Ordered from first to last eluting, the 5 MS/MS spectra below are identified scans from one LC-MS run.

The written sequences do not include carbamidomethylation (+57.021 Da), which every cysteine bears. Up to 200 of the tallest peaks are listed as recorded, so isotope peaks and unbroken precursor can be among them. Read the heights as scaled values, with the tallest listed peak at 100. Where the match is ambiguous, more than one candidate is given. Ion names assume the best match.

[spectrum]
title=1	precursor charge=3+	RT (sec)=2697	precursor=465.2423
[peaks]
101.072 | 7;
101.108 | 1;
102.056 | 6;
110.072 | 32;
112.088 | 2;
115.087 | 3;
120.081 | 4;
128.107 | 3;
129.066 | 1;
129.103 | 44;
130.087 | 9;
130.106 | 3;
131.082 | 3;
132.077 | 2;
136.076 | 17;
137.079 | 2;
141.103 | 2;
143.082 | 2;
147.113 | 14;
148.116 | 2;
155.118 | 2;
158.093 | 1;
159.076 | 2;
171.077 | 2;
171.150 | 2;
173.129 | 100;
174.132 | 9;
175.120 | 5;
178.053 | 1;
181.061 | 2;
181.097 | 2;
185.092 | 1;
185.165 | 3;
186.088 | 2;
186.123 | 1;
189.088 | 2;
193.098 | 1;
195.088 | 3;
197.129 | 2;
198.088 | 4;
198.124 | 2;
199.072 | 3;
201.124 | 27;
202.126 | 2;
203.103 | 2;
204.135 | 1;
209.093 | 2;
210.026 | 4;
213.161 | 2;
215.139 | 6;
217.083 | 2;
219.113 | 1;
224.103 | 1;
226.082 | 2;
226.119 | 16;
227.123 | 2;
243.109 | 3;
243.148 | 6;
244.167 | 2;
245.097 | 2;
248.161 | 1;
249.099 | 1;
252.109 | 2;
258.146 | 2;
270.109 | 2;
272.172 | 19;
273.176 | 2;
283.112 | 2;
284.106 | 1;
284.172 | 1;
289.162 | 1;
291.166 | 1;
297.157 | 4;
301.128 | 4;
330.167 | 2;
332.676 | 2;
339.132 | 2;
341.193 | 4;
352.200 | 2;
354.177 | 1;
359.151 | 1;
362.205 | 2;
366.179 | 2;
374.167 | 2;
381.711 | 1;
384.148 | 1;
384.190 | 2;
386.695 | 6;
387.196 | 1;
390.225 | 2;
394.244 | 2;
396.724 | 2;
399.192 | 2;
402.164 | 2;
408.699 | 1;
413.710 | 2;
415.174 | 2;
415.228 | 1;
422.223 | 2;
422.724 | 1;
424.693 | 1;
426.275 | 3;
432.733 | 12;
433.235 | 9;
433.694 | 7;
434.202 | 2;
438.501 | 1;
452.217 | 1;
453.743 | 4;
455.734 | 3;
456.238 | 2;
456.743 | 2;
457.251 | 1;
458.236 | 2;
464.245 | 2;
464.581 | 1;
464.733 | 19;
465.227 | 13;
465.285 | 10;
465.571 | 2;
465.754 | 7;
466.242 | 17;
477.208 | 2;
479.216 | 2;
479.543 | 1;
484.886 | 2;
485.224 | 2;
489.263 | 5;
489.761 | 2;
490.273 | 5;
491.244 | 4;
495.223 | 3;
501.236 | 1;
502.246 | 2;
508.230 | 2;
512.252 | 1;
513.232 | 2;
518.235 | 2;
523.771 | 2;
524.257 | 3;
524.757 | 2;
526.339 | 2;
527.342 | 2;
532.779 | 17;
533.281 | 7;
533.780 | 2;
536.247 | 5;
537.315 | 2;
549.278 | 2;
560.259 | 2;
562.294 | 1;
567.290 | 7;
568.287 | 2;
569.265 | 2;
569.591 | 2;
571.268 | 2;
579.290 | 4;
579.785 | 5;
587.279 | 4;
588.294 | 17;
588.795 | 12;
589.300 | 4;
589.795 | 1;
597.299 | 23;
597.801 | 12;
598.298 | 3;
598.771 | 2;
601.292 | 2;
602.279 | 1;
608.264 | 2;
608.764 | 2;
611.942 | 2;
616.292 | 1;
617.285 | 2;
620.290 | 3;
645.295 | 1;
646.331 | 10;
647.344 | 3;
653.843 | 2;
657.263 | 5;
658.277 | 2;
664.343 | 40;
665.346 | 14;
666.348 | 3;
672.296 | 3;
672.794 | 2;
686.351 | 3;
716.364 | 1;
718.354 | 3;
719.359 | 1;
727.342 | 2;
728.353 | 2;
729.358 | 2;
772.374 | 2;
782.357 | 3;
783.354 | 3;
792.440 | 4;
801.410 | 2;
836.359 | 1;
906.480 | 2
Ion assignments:
147.11,y1 +K
284.17,y2 +H
341.19,y3 +G
567.29,y5 +PE
664.34,y6 +P
332.68,y6²⁺
792.44,y7 +K
396.72,y7²⁺
906.48,y8 +N
453.74,y8²⁺
489.26,y9²⁺ +A
532.78,y10²⁺ +S
597.30,y11²⁺ +E
653.84,y12²⁺ +L
201.12,b2 +SL
330.17,b3 +E
602.28,b6 +SAN
129.10,y1-H2O
130.09,y1-NH3
549.28,y5-H2O
646.33,y6-H2O
523.77,y10-H2O²⁺
588.29,y11-H2O²⁺
399.19,b4-H2O
173.13,a2
131.08,int(SA-CO)
158.09,int(AN-CO)
159.08,int(SA)
186.09,int(AN)
189.09,int(ES-CO)
195.09,int(GH)
199.07,int(ES-H2O)
217.08,int(ES)
243.15,int(NK)
402.16,int(ESAN)
518.24,int(PPEGH)
101.11,imm K
102.06,imm E
110.07,imm H
130.11,y1-H2O iso1
148.12,y1 iso1
174.13,a2 iso1
202.13,b2 iso1
489.76,y9²⁺ iso1
533.28,y10²⁺ iso1
533.78,y10²⁺ iso2
588.80,y11-H2O²⁺ iso1
589.30,y11-H2O²⁺ iso2
597.80,y11²⁺ iso1
598.30,y11²⁺ iso2
665.35,y6 iso1
666.35,y6 iso2
Rank 1: SLESANKPPEGHK
Estimated probability: 99%
Bonds covered: 11 of 12; Species: Saccharomyces cerevisiae; Observed mass: 1392.705 Da

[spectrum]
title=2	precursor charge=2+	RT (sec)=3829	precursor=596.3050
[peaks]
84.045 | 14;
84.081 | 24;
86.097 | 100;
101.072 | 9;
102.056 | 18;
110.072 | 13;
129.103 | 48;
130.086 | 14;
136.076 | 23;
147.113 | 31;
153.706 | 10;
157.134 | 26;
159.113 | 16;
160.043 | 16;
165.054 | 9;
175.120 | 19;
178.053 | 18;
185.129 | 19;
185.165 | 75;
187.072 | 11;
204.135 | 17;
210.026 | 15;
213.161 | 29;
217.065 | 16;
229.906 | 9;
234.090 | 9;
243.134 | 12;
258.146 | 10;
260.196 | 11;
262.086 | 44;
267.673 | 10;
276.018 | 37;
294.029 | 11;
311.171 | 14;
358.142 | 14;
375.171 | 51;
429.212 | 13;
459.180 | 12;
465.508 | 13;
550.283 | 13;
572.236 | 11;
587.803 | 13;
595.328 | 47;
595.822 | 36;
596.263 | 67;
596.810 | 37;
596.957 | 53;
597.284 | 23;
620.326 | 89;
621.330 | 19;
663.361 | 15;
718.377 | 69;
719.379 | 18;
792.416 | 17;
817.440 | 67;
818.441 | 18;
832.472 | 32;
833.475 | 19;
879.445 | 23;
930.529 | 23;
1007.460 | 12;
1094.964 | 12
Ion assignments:
147.11,y1 +K
260.20,y2 +I
718.38,y6
817.44,y7 +V
930.53,y8 +L
262.09,b2 +M[+15.9949]N
375.17,b3 +L
129.10,y1-H2O
130.09,y1-NH3
311.17,b3-CH4SO
358.14,b3-NH3
234.09,a2
84.05,imm E-H2O
84.08,imm K-NH3
86.10,imm L/I
101.07,imm Q
102.06,imm E
719.38,y6 iso1
818.44,y7 iso1
Rank 1: M[+15.9949]NLVSNEQIK
Estimated probability: 99%
Bonds covered: 5 of 9; Species: Saccharomyces cerevisiae; Observed mass: 1190.595 Da

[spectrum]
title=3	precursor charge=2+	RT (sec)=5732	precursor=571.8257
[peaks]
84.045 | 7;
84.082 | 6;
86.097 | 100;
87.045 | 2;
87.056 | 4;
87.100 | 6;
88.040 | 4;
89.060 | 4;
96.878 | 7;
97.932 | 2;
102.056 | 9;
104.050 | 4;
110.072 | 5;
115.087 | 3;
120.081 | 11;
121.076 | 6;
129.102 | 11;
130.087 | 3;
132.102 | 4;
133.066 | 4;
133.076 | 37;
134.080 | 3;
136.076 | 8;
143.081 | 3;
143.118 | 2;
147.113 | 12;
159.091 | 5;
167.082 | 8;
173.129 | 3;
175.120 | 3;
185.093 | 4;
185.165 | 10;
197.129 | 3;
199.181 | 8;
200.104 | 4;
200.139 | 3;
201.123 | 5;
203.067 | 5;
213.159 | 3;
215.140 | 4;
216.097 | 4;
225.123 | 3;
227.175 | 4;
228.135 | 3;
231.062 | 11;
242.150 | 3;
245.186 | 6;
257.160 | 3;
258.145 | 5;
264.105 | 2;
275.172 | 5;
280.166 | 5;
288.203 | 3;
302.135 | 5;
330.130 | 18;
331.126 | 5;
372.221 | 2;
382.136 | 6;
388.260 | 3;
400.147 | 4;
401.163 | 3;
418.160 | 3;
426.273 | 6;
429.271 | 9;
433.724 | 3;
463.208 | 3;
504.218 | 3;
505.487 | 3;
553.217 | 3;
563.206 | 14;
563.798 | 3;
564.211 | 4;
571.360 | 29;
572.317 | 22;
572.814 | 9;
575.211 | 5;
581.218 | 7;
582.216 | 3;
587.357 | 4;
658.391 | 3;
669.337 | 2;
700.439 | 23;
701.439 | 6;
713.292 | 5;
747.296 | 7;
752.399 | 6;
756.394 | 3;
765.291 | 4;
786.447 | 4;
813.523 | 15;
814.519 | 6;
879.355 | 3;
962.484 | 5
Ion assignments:
147.11,y1 +K
275.17,y2 +Q
388.26,y3 +I
700.44,y6 +AQL
813.52,y7 +I
231.06,b2 +DD
330.13,b3 +V
129.10,y1-H2O
130.09,y1-NH3
257.16,y2-H2O
258.15,y2-NH3
88.04,a1
203.07,a2
302.14,a3
426.27,int(IAQL)
84.05,imm Q-NH3
84.08,imm K-NH3
86.10,imm L/I
87.10,imm L/I iso1
701.44,y6 iso1
814.52,y7 iso1
Rank 1: DDVIAQLIQK
Estimated probability: 99%
Bonds covered: 6 of 9; Species: Saccharomyces cerevisiae; Observed mass: 1141.637 Da

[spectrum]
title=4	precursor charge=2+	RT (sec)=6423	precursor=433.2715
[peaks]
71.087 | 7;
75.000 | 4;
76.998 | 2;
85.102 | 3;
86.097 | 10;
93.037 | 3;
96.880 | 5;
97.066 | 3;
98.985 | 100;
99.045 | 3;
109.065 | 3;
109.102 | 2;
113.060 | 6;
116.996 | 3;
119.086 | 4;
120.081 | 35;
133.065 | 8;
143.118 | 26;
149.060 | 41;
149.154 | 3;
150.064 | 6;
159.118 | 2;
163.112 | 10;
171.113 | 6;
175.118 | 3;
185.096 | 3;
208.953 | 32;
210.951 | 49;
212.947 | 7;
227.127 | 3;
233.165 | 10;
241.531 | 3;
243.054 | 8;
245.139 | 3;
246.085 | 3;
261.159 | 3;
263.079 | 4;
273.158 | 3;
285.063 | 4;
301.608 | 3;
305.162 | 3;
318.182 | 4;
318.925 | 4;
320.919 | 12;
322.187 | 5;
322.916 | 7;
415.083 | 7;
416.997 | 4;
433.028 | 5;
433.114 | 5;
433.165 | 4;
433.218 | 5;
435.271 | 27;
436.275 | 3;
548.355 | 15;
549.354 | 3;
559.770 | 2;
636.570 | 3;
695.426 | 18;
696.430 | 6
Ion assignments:
175.12,y1 +R
322.19,y2 +F
435.27,y3 +L
548.36,y4 +L
695.43,y5 +F
171.11,b2 +GL
318.18,b3 +F
305.16,y2-NH3
143.12,a2
86.10,imm L/I
120.08,imm F
436.28,y3 iso1
549.35,y4 iso1
696.43,y5 iso1
Rank 1: GLFLLFR
Estimated probability: 90%
Bonds covered: 5 of 6; Species: Saccharomyces cerevisiae; Observed mass: 864.528 Da

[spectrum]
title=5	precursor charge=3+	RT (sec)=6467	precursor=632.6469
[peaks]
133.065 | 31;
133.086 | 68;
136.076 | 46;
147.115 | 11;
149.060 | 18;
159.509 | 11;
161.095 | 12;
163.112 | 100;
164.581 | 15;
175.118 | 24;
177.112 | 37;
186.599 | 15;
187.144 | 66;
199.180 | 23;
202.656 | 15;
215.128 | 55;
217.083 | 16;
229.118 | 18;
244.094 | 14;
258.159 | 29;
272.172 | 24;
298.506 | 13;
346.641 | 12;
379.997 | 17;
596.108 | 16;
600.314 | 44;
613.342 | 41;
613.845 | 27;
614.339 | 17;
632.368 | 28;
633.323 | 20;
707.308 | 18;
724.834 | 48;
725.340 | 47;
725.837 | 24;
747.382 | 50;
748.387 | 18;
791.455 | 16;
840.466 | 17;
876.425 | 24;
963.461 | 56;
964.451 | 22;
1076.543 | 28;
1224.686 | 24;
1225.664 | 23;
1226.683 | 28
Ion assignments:
175.12,y1 +R
600.31,y4 +YYV
747.38,y5 +F
876.43,y6 +E
963.46,y7 +S
1076.54,y8 +L
707.31,b6
136.08,imm Y
748.39,y5 iso1
Rank 1: YNSVNEILSEFYYVR
Estimated probability: 99%
Bonds covered: 7 of 14; Species: Saccharomyces cerevisiae; Observed mass: 1894.919 Da

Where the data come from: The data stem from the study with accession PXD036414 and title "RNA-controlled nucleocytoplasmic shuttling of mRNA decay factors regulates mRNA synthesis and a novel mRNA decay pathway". The sample under study is from Saccharomyces cerevisiae. The study asks how nucleocytoplasmic shuttling of the yeast mRNA decay factor Xrn1, imported by the karyopherin Kap120 through two nuclear localization sequences, controls mRNA synthesis and decay. Proteomics runs profile the interactome of FLAG-tagged Xrn1 purified from yeast. Experimental condition: treatment: anti-FLAG pull-down (bait Xrn1-FLAG); extract: SDS-PAGE in-gel tryptic digest. Proteolytic enzyme: trypsin. Acquisition details: instrument Q Exactive, fragmentation HCD.